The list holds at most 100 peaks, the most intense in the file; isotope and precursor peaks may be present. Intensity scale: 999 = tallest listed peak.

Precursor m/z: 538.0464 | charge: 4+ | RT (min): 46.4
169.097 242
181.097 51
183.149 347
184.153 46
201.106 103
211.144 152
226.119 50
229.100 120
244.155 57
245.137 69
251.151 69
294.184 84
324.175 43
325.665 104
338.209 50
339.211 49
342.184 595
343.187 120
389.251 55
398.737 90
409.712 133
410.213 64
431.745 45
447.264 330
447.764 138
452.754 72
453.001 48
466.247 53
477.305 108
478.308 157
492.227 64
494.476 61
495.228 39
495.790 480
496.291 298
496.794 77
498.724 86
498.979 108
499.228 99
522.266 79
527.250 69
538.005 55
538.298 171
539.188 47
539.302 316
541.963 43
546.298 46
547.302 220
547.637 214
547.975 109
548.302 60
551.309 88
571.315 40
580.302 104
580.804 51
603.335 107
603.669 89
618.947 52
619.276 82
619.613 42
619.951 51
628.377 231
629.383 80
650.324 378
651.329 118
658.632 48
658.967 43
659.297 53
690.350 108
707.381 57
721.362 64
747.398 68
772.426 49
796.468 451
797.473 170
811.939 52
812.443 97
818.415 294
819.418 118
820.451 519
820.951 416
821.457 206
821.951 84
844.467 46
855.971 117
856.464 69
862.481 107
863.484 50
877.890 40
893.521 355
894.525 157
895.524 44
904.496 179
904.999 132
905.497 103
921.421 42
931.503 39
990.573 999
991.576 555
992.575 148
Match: MPLPAPSLSHQPPPAPRVEK [secure]
Molecular formula: C97H157N27O26S
Precursor mass error: +2.4 ppm
Share of listed intensity explained: 71%
Protein match: YLP motif-containing protein 1 (YLPM1, P49750)
Protein's organism: Homo sapiens
Order taken from the database: M1-P2, P6-Q11, P14-A15, P16-K20
Annotated peaks: 169.097 int(PA), 183.149 int(PL-CO), 184.153 int(PL-CO) 13C, 201.106 a2, 211.144 int(PL), 226.119 int(QP), 229.100 b2, 324.175 b3-H2O, 342.184 b3, 343.187 b3 13C, 398.737 y7^2, 447.264 y8^2, 447.764 y8^2 13C, 452.754 y17^4, 453.001 y17^4 13C, 495.790 y9^2, 496.291 y9^2 13C, 496.794 y9^2 13C2, 522.266 int(PSLSH), 547.302 y15^3, 547.637 y15^3 13C, 547.975 y15^3 13C2, 551.309 y10-NH3^2, 580.302 b11^2, 580.804 b11^2 13C, 603.335 y17^3, 603.669 y17^3 13C, 628.377 y5, 629.383 y5 13C, 650.324 int(PSLSHQ), 651.329 int(PSLSHQ) 13C, 796.468 y7, 797.473 y7 13C, 811.939 y15-NH3^2, 812.443 y15-NH3^2 13C, 820.451 y15^2, 820.951 y15^2 13C, 821.457 y15^2 13C2, 855.971 y16^2, 893.521 y8, 894.525 y8 13C, 895.524 y8 13C2, 904.496 y17^2, 904.999 y17^2 13C, 905.497 y17^2 13C2, 990.573 y9, 991.576 y9 13C, 992.575 y9 13C2

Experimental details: The sample was obtained from Homo sapiens. Sample details: strain: U2OS; treatment: untreated; time: 0 h; extract: His10-SUMO-2 conjugate purification (denaturing). Proteins were proteolysed with trypsin. Peptides were fragmented with HCD.